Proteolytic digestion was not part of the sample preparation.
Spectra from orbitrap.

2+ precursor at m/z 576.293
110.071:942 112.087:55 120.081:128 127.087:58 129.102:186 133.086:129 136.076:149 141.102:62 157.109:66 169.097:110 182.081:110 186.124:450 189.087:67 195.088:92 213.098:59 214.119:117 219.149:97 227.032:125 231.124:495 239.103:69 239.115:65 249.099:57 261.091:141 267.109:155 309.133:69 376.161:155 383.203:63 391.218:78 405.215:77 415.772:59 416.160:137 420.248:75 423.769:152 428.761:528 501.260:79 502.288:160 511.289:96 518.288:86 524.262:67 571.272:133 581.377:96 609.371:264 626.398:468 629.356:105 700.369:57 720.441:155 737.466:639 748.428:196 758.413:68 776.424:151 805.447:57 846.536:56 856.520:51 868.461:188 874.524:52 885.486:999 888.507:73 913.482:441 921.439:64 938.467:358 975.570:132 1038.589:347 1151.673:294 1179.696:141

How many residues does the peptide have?
9 residues.

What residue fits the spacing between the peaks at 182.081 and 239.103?
A gap of 57.022 fits glycine (G), residue mass 57.021.

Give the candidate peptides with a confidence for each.
NVMRKFHGY, probability 99%

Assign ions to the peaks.
182.081: y1, 239.103: y2, 376.161: y3, 938.467: y7, 214.119: b2, 501.260: b4, 629.356: b5, 776.424: b6, 913.482: b7, 921.439: y7-NH3, 758.413: b6-H2O, 186.124: a2, 748.428: a6, 885.486: a7, 110.071: imm H, 112.087: imm R-NH3, 120.081: imm F, 136.076: imm Y
Probable co-eluting peptide: RPEILKHEM [z=2] - 383.203: b3, 416.160: y3, 609.371: b5, 737.466: b6, 874.524: b7